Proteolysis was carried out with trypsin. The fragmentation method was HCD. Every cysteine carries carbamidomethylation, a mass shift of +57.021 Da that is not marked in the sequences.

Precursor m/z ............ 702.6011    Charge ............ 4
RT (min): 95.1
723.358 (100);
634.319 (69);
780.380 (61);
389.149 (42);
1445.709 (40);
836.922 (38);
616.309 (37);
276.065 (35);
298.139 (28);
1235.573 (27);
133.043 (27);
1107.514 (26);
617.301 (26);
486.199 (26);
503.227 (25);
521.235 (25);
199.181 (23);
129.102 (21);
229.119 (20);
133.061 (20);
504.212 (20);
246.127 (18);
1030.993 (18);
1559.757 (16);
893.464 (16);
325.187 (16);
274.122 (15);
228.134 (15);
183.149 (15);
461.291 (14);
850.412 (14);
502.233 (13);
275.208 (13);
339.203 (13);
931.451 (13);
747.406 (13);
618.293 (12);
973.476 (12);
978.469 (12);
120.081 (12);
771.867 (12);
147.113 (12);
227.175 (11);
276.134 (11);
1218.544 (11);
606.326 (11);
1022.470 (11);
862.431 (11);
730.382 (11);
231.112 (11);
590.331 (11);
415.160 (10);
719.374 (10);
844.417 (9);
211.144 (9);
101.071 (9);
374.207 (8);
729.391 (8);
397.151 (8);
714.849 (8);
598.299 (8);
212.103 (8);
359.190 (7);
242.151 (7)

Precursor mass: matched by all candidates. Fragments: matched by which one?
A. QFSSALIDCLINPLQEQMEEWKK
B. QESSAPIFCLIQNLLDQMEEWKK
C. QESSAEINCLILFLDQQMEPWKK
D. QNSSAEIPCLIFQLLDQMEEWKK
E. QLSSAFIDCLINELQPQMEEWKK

Candidate A: QFSSALIDCLINPLQEQMEEWKK.

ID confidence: 0.99
Assigned peaks: 101.071 is a1, 120.081 is immonium F, 129.102 is y1-H2O, 133.043 is immonium C(cam), 147.113 is y1, 183.149 is internal-PL-CO, 199.181 is internal-LI-CO, 211.144 is internal-PL, 212.103 is internal-NP, 227.175 is internal-LI, 228.134 is internal-IN, 229.119 is internal-ID, 242.151 is internal-LQ, 246.127 is internal-CL-CO, 274.122 is internal-CL, 275.208 is y2, 276.065 is internal-DC, 276.134 is b2, 325.187 is internal-INP, 339.203 is internal-PLQ, 359.190 is internal-SSAL, 389.149 is internal-IDC, 461.291 is y3, 502.233 is internal-LIDC, 503.227 is b5-H2O, 504.212 is b5-NH3, 521.235 is b5, 590.331 is y4, 606.326 is a6, 616.309 is b6-H2O, 618.293 is y9^2, 634.319 is b6, 714.849 is y11-NH3^2, 719.374 is y5, 723.358 is y11^2, 729.391 is b7-H2O, 730.382 is b7-NH3, 747.406 is b7, 771.867 is y12-NH3^2, 780.380 is y12^2, 836.922 is y13^2, 844.417 is b8-H2O, 850.412 is y6, 862.431 is b8, 893.464 is y14^2, 973.476 is y15^2, 978.469 is y7, 1022.470 is b9, 1030.993 is y16^2, 1107.514 is y8, 1218.544 is y9-NH3, 1235.573 is y9, 1445.709 is y11, 1559.757 is y12